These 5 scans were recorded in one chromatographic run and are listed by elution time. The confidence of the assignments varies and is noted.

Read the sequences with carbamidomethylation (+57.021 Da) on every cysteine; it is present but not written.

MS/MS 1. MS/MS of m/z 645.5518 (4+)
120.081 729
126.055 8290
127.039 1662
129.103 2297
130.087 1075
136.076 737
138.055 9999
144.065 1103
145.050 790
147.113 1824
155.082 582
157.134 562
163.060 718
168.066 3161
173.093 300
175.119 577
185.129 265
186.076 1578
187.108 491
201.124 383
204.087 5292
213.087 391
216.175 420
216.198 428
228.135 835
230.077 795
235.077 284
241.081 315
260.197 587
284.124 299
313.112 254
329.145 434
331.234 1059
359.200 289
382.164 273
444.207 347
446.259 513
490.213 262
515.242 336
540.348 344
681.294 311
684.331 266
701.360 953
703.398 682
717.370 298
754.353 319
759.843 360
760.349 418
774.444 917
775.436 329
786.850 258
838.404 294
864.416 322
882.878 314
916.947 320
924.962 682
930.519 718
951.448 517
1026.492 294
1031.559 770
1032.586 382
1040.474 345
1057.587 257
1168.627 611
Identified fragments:
ion	m/z
y_1 +K	147.113
y_2 +I	260.197
y_3 +A	331.234
y_4 +D	446.259
y_7 +GSL	703.398
y_8 +A	774.444
y_10 +GV	930.519
y_11 +T	1031.559
y_12 +H	1168.627
b_2 +DN	230.077
b_3 +V	329.145
b_6 +TNH	681.294
b_15²⁺	759.843
y_1-H2O	129.103
y_1-NH3	130.087
y_14-H2O²⁺	701.360
b_16-NH3²⁺	786.850
ox HexNAc fragment	138.055
ox HexNAc fragment	144.065
ox HexNAc-2H2O	168.066
ox HexNAc-H2O	186.076
ox HexNAc	204.087
Y0²⁺	924.962
Y1²⁺	1026.492
int. AI-CO	157.134
int. AI	185.129
int. VT	201.124
int. GVA	228.135
int. TNHH	490.213
b_15²⁺ 13C	760.349
Matches:
  DN(+730.26)VTNHHTGVAGSLDAIK: fairly confident, 90%
Mass error: +0.4 ppm
Matched intensity: 63%
Bonds covered: 11 of 17
Observed mass: 2578.178 Da
Order taken from the database: D1-N2, T4-H6, G9-V10, G12-L14

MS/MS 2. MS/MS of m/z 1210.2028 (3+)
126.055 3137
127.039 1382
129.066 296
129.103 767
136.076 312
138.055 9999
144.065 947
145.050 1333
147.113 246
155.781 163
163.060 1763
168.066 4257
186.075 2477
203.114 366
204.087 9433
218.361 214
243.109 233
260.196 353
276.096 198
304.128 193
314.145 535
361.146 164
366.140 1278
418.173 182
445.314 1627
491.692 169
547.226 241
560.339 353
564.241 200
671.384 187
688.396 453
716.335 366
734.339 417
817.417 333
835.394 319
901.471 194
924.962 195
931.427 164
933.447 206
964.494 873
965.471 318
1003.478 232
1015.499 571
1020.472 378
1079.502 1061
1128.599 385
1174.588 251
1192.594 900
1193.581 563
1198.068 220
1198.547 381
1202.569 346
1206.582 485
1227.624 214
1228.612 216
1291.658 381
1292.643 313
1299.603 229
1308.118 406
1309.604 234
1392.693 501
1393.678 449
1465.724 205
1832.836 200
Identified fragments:
ion	m/z
y_1 +K	147.113
y_2 +I	260.196
y_4 +GK	445.314
y_5 +D	560.339
y_6 +Q	688.396
y_9 +DM(+15.99)E	1079.502
y_10 +I	1192.594
y_11 +V	1291.658
y_12 +T	1392.693
y_17²⁺	924.962
b_2 +AG	129.066
b_4 +GQ	314.145
b_6 +SY	564.241
b_8 +GL	734.339
b_9 +T	835.394
b_11 +NA	1020.472
y_1-H2O	129.103
y_9-CH4SO	1015.499
y_10-H2O	1174.588
b_8-H2O	716.335
b_10-H2O	931.427
b_13-H2O	1202.569
ox HexNAc fragment	138.055
ox HexNAc fragment	144.065
ox HexNAc-2H2O	168.066
ox HexNAc-H2O	186.075
ox HexNAc	204.087
ox HexHexNAc	366.140
Y0²⁺	1206.582
Y1²⁺	1308.118
int. GGQ	243.109
immonium Y	136.076
Matches:
  AGGQSYGLTN(+1216.42)ATVIDM(+15.99)EQDGKIK: fairly confident, 90%
Mass error: -0.0 ppm
Matched intensity: 72%
Bonds covered: 14 of 22
Observed mass: 3627.587 Da
Order taken from the database: A1-G2, G3-Q4, S5-Y6, G7-L8, N10-A11, D15-E17, G20-K21

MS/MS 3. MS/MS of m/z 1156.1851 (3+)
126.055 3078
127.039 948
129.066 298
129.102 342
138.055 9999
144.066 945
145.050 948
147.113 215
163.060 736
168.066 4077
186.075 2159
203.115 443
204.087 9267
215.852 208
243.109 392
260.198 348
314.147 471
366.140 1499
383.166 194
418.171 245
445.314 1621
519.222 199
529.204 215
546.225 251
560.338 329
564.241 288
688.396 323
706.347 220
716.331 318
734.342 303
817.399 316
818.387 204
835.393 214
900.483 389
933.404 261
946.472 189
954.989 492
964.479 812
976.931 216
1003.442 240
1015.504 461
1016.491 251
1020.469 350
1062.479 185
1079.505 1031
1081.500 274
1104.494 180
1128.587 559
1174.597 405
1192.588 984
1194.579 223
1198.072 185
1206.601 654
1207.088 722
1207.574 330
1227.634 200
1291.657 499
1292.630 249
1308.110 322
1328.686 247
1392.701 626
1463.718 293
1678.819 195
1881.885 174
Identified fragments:
ion	m/z
y_1 +K	147.113
y_2 +I	260.198
y_4 +GK	445.314
y_5 +D	560.338
y_6 +Q	688.396
y_8 +M(+15.99)E	964.479
y_9 +D	1079.505
y_10 +I	1192.588
y_11 +V	1291.657
y_12 +T	1392.701
y_15 +TNA	1678.819
b_2 +AG	129.066
b_4 +GQ	314.147
b_6 +SY	564.241
b_8 +GL	734.342
b_9 +T	835.393
b_11 +NA	1020.469
y_1-H2O	129.102
y_8-CH4SO	900.483
y_8-H2O	946.472
y_9-CH4SO	1015.504
y_9-NH3	1062.479
y_10-CH4SO	1128.587
b_5-H2O	383.166
b_6-H2O	546.225
b_8-H2O	716.331
b_11-NH3	1003.442
b_12-NH3	1104.494
a_8	706.347
ox HexNAc fragment	138.055
ox HexNAc fragment	144.066
ox HexNAc-2H2O	168.066
ox HexNAc-H2O	186.075
ox HexNAc	204.087
ox HexHexNAc	366.140
Y0²⁺	1206.601
Y1²⁺	1308.110
int. GGQ	243.109
Matches:
  AGGQSYGLTN(+1054.37)ATVIDM(+15.99)EQDGKIK: fairly confident, 90%
Mass error: -0.1 ppm
Matched intensity: 78%
Bonds covered: 15 of 22
Observed mass: 3465.533 Da
Order taken from the database: A1-G2, G3-Q4, S5-Y6, G7-L8, N10-A11, M16-E17, G20-K21

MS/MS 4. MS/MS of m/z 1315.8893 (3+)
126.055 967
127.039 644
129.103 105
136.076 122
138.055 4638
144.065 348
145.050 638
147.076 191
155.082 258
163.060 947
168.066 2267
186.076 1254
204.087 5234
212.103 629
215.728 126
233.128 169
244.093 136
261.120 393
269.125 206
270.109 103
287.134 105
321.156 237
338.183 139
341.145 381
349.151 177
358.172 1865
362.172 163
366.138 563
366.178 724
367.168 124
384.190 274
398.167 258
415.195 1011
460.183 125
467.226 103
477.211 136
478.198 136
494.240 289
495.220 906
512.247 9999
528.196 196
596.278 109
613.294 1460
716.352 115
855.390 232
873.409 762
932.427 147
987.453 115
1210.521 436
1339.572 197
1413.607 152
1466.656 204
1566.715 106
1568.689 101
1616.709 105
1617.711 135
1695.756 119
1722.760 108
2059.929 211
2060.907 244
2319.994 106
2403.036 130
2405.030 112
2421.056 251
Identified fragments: no assignments
Matches: no peptide assigned
Observed mass: 3944.646 Da

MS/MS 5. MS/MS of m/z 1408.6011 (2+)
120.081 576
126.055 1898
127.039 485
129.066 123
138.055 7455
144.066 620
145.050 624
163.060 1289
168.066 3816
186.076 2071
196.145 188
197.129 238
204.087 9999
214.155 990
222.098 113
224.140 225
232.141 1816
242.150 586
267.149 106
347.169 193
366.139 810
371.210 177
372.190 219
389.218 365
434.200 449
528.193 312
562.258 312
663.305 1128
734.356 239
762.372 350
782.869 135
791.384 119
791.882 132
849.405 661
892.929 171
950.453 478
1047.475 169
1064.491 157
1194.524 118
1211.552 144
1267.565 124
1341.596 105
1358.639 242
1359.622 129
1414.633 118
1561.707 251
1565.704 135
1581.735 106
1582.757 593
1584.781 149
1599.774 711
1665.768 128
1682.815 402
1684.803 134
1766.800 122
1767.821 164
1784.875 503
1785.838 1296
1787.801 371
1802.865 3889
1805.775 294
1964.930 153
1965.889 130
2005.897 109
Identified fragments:
ion	m/z
y_2 +GR	232.141
y_3 +D	347.169
y_4 +S	434.200
y_5 +Q	562.258
y_6 +T	663.305
y_7 +V	762.372
y_8 +S	849.405
y_9 +T	950.453
y_10 +N	1064.491
y_12 +FF	1358.639
b_2 +QI	242.150
b_3 +F	389.218
y_10-NH3	1047.475
y_12-NH3	1341.596
b_2-H2O	224.140
b_3-H2O	371.210
b_3-NH3	372.190
b_6-NH3	734.356
a_2	214.155
ox HexNAc fragment	138.055
ox HexNAc fragment	144.066
ox HexNAc-2H2O	168.066
ox HexNAc-H2O	186.076
ox HexNAc	204.087
ox HexHexNAc	366.139
ox Hex2HexNAc	528.193
Y0	1599.774
Y1	1802.865
immonium F	120.081
Matches:
  QIFFN(+1216.42)TSVTQSDGR: fairly confident, 90%
Mass error: -1.5 ppm
Matched intensity: 78%
Bonds covered: 11 of 13
Observed mass: 2815.188 Da
Order taken from the database: Q1-I2, G13-R14

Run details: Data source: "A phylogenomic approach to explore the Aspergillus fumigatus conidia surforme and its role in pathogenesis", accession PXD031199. Sample conditions: material: conidial surface peptides (trypsin shaving); medium: potato dextrose agar. Proteins were cut into peptides with trypsin. MS used: Q Exactive HF.